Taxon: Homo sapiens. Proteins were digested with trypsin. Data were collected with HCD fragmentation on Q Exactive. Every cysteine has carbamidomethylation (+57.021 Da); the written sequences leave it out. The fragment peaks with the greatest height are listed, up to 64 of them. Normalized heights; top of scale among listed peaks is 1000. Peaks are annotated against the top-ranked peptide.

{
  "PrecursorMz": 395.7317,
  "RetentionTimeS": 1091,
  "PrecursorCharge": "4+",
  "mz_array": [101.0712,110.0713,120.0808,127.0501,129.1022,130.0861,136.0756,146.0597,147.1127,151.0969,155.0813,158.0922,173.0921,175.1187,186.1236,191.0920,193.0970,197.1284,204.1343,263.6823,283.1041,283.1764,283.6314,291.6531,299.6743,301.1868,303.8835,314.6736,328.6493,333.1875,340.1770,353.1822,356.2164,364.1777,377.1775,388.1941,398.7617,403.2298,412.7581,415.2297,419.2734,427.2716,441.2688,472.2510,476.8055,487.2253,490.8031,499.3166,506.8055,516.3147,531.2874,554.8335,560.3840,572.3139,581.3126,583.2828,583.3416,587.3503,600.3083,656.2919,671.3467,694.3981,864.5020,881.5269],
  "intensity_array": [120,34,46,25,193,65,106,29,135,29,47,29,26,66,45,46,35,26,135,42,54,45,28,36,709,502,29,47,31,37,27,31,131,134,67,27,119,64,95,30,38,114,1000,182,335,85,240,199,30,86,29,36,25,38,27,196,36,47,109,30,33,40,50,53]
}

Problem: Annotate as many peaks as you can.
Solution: y1 = 147.1127, y2 = 204.1343, y3 = 301.1868, y3++ = 151.0969, y4 = 415.2297, y5 = 472.2510, y6 = 600.3083, b5++ = 299.6743, b6++ = 356.2164, b7++ = 412.7581, b8 = 881.5269, b8++ = 441.2688, b9++ = 490.8031, b10++ = 554.8335, b11++ = 583.3416, y1-H2O = 129.1022, y1-NH3 = 130.0861, y2-H2O = 186.1236, y3-H2O = 283.1764, y6-NH3 = 583.2828, b5-NH3 = 581.3126, b6-NH3 = 694.3981, b8-NH3 = 864.5020, internal-PG = 155.0813, immonium Q = 101.0712

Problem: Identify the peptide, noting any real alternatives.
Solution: LRRGDIIGVQGNPGK (confidence 99%)

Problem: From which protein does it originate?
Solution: Lysine--tRNA ligase (KARS1, Q15046), residues 176 to 190.

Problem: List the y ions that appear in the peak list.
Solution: y1, y2, y3, y4, y5 and y6.